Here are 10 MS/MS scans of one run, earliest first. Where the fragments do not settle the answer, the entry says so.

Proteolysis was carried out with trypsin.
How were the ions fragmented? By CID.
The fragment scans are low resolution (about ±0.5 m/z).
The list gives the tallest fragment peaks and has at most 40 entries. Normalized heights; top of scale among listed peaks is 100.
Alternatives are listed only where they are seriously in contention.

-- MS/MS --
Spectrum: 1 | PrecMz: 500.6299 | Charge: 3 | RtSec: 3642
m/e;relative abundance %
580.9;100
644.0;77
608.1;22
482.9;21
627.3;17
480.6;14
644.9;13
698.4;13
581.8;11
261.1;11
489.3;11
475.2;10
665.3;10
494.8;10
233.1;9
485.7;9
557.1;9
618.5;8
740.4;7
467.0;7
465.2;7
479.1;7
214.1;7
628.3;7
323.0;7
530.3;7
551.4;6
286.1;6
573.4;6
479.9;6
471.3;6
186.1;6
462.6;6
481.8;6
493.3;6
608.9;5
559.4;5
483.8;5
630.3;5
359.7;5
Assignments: [(489.3, "y4"), (551.4, "y9^2+"), (608.1, "y10^2+"), (665.3, "y11^2+"), (286.1, "b2"), (471.3, "y4-H2O")]
Assignment: [Carbamidomethyl]-IDILTELRDKVK
Certainty: fairly high, 85%
Other possibilities: other - very low, 15%

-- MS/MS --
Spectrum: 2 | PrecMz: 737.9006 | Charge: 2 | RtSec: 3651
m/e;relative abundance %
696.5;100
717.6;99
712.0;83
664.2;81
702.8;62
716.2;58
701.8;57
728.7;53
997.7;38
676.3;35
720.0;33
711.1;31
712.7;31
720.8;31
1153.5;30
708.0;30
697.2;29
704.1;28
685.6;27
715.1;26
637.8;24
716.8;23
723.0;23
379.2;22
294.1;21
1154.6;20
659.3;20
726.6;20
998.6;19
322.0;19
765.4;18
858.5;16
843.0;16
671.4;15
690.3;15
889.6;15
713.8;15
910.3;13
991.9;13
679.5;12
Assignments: [(997.7, "y8"), (1153.5, "y10"), (659.3, "y11^2+"), (322.0, "b2"), (379.2, "b3"), (294.1, "a2"), (728.7, "precursor-H2O^2+"), (998.6, "y8 M+1"), (1154.6, "y10 M+1")]
Assignment: [Carbamidomethyl]-TYGVSFFLVKEK
Certainty: medium, 75%
Other possibilities: other - very low, 25%

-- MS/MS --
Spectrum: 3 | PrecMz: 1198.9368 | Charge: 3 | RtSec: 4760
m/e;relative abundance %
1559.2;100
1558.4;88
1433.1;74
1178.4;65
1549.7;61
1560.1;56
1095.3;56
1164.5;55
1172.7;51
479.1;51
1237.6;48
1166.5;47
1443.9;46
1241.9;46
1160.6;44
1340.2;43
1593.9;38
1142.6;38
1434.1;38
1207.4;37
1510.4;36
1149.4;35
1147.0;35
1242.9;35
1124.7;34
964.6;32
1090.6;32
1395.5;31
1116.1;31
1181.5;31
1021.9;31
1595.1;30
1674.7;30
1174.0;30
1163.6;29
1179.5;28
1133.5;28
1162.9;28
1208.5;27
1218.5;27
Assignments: [(479.1, "y4"), (1207.4, "y11"), (1558.4, "b30^2+"), (1593.9, "b31^2+"), (1163.6, "y33-H2O^3+"), (1208.5, "y11 M+1")]
Assignment: SVAQRTEDSGLQTQVIAAATQC[Carbamidomethyl]ALSTSQLVAC[Carbamidomethyl]TK picked at isotope +1
Certainty: very low, 30%
Other possibilities: other - medium, 70%

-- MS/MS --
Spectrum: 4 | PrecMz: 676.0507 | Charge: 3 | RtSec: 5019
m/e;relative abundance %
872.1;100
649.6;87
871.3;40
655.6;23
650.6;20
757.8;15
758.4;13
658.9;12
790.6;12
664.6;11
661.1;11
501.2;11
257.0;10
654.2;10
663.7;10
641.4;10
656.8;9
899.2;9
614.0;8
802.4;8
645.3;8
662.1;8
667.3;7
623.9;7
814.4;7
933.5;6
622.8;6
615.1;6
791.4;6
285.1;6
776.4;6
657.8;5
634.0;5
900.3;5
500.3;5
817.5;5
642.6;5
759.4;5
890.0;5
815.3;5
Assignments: [(802.4, "y7"), (757.8, "y14^2+"), (871.3, "y16^2+"), (285.1, "b2"), (667.3, "b6-NH3"), (257.0, "a2 or b4^2+")]
Assignment: [Carbamidomethyl]-NINIGDISIKVPNLPSFK
Certainty: very low, 35%
Other possibilities: other - medium, 65%

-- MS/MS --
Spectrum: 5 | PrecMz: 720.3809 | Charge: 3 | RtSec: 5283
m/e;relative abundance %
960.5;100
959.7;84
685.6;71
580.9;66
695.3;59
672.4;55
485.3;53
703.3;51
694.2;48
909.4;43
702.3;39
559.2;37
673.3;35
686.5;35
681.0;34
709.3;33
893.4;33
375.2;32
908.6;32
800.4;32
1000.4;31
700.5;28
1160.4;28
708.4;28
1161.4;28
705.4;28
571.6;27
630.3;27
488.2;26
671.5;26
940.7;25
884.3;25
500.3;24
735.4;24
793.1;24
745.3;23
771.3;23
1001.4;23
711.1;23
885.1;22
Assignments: [(375.2, "y3"), (488.2, "y4"), (559.2, "y5"), (672.4, "y6"), (1000.4, "y9"), (1160.4, "y10"), (580.9, "y10^2+"), (630.3, "y11^2+"), (681.0, "y12^2+"), (745.3, "y13^2+"), (500.3, "b8^2+"), (695.3, "b11^2+"), (893.4, "b15^2+"), (735.4, "b12-H2O^2+"), (771.3, "y7 or a6"), (1001.4, "y9 M+1")]
Assignment: [Carbamidomethyl]-IEKELETVC[Carbamidomethyl]NDVLALLDK
Certainty: low, 45%
Other possibilities: IE[Carbamidomethyl]KELETVC[Carbamidomethyl]NDVLALLDK - very low, 10%; IEKE[Carbamidomethyl]LETVC[Carbamidomethyl]NDVLALLDK - very low, 10%; IEK[Carbamidomethyl]ELETVC[Carbamidomethyl]NDVLALLDK - very low, 5%; other - very low, 30%

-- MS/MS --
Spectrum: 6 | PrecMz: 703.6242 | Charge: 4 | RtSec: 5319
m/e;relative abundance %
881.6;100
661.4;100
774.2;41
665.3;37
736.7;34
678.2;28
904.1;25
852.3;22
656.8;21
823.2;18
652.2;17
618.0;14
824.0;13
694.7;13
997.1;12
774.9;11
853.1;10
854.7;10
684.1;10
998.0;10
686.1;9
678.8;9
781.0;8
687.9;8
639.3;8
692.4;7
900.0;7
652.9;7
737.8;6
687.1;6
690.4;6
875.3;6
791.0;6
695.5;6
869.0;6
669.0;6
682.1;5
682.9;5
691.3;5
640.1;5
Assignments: [(781.0, "y14^2+"), (854.7, "y15^2+"), (997.1, "y18^2+"), (665.3, "y18^3+"), (736.7, "y20^3+"), (774.2, "y21^3+"), (881.6, "y24^3+")]
Assignment: GISSM[Oxidation]LDVN[Deamidated]GLFSLAHITQLVLSHNK
Certainty: very low, 35%
Other possibilities: other - medium, 65%

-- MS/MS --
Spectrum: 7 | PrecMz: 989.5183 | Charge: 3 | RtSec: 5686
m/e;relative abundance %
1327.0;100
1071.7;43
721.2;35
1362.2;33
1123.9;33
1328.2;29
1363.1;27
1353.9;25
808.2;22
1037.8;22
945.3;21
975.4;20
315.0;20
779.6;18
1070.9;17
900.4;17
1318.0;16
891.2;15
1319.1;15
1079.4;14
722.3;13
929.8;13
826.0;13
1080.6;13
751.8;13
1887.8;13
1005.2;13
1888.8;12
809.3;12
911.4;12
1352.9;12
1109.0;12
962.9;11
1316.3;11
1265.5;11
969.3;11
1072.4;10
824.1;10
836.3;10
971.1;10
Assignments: no assignments
Assignment: not identified

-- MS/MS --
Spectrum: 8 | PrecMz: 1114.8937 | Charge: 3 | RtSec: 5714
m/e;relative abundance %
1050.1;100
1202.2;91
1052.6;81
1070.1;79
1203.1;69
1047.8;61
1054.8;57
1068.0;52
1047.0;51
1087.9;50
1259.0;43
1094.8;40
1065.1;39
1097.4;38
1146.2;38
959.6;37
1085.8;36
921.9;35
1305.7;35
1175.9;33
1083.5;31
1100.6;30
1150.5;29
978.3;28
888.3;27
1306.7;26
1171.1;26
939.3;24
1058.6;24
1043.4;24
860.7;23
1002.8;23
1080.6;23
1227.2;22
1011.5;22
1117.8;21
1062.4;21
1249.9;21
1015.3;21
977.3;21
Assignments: no assignments
Assignment: unassigned

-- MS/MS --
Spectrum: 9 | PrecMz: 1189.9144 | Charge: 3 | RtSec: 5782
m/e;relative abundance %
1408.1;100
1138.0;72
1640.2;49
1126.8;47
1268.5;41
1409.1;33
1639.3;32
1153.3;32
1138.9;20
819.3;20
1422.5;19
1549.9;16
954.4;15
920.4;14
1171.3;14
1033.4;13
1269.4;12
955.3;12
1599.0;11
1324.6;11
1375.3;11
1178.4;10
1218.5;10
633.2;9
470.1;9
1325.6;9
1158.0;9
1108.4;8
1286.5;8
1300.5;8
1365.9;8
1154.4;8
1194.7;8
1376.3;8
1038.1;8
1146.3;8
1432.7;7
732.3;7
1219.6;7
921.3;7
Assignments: no assignments
Assignment: unidentified

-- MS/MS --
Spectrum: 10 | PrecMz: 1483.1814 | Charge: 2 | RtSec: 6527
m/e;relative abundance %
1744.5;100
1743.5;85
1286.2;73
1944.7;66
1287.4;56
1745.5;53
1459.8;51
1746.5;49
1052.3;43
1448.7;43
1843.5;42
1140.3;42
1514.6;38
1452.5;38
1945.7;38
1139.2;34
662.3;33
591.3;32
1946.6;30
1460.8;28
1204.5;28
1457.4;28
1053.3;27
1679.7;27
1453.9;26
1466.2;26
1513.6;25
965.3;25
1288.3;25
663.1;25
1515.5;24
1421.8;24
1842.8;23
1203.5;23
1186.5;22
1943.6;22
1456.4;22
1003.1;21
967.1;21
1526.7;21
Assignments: [(591.3, "y5"), (662.3, "y6"), (965.3, "y9"), (1052.3, "y10"), (1139.2, "y11"), (1286.2, "y12"), (1514.6, "y14"), (1744.5, "y16"), (1843.5, "y17"), (1944.7, "y18"), (1679.7, "b15"), (1003.1, "b9-H2O"), (1203.5, "b11-H2O"), (1204.5, "b11-NH3"), (1053.3, "y10 M+1"), (1287.4, "y12 M+1"), (1515.5, "y14 M+1"), (1745.5, "y16 M+1"), (1945.7, "y18 M+1")]
Assignment: YDQATDTILTVTEN[Deamidated]IFSSMGDAGEMVR
Certainty: very low, 35%
Other possibilities: other - medium, 65%